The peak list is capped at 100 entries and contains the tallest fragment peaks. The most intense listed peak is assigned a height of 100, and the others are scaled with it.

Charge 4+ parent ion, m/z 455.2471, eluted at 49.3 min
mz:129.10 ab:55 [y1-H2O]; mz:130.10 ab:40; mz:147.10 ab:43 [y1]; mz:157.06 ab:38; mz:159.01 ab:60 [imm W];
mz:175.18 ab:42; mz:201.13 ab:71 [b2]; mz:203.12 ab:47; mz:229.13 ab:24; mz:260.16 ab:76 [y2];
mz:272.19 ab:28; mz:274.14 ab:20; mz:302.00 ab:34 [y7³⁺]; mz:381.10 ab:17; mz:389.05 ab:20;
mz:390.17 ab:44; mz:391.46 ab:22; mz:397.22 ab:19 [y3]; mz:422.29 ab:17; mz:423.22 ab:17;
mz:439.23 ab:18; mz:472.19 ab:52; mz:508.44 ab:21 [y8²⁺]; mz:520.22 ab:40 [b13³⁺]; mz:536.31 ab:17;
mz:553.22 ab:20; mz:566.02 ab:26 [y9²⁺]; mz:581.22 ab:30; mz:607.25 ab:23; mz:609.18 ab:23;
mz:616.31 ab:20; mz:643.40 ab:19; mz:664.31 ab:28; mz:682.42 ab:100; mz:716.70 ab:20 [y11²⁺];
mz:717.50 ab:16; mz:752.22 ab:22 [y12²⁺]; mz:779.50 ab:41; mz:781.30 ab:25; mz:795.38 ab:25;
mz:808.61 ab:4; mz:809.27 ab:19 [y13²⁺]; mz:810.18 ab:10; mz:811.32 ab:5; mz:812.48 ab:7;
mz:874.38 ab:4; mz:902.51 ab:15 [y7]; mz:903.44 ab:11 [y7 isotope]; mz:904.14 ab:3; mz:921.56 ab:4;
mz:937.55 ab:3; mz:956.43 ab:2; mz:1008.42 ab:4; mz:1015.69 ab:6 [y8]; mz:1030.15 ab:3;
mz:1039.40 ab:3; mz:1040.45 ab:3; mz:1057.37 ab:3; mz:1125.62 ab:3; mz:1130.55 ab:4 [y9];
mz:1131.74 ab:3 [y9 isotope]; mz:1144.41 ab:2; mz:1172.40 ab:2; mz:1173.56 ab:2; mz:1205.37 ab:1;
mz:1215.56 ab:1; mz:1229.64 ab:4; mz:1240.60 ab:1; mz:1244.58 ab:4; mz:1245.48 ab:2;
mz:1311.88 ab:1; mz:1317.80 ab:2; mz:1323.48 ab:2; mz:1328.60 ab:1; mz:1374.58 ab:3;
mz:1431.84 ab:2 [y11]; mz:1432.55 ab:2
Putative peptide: ISDADWDIIHRVHLK
How sure: firm, 99%
Alternatives: n/a
Mods: none
Calculated monoisotopic mass: 1816.9584 Da
Error: +0.5 ppm
Share of listed intensity explained: 37%
Precursor neutral mass: 1816.959 Da
Order taken from the database: I1-S2, D5-W6, I9-V12

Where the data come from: The sample analysed here came from Xenopus laevis. Recorded for this sample: material: egg extract; extract: biotinylated H3.3 N-terminal tail peptide pull-down, streptavidin beads. enzyme=trypsin. Instrument: Orbitrap Fusion (fragmentation by HCD). Fragment masses are of low resolution, good to about 0.5 m/z.